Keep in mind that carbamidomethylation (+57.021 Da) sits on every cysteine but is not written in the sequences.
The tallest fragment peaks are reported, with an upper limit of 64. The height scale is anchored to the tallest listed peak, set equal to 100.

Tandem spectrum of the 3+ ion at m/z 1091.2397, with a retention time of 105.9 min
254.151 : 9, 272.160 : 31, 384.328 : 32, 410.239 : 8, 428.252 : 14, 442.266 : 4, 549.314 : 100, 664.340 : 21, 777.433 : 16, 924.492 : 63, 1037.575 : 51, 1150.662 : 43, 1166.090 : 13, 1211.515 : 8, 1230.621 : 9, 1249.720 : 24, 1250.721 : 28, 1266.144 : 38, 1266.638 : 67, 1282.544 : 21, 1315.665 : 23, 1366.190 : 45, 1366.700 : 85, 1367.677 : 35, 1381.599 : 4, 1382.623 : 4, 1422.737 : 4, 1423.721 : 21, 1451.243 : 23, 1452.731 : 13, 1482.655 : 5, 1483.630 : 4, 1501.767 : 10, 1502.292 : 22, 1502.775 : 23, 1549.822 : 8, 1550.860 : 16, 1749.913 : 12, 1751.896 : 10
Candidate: VGLTGLTVAEYFRDAEGQDVLLFIDNIFR
ID confidence: high
Mods: none
Molecular formula: C150H231N37O45
Calculated mass: 3270.6925 Da
Precursor mass error: +1.5 ppm
Explained intensity: 77%
Order not shown by the fragments: V1-L3, Y11-D14, A15-E16, G17-D19, N26-R29
Peak labels: 254.151 = GLT-18 internal | 272.160 = GLT internal | 410.239 = b5-18 | 428.252 = b5 | 549.314 = y4 | 664.340 = y5 | 777.433 = y6 | 924.492 = y7 | 1037.575 = y8 | 1150.662 = y9 | 1166.090 = y19^2 | 1230.621 = y20^2 | 1249.720 = y10 | 1250.721 = y10 iso1 | 1266.144 = y21^2 | 1266.638 = y21^2 iso1 | 1315.665 = y22^2 | 1366.190 = y23^2 | 1366.700 = y23^2 iso1 | 1422.737 = y24^2 | 1451.243 = y25^2 | 1501.767 = y26^2 | 1549.822 = y13 | 1749.913 = y15

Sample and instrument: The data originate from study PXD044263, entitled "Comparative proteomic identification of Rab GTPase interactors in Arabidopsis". The sample was obtained from Arabidopsis thaliana. Sample details: strain: Col-0; material: roots; treatment: naphthyl acetic acid; dose: 5 µM; time: 3 days after treatment (17 days growth); medium: 0.3x Murashige and Skoog, 1% sucrose, liquid; extract: anti-GFP co-immunoprecipitation of crosslinked microsomes. The peptides come from proteins digested with trypsin. The peptides were measured on Q Exactive.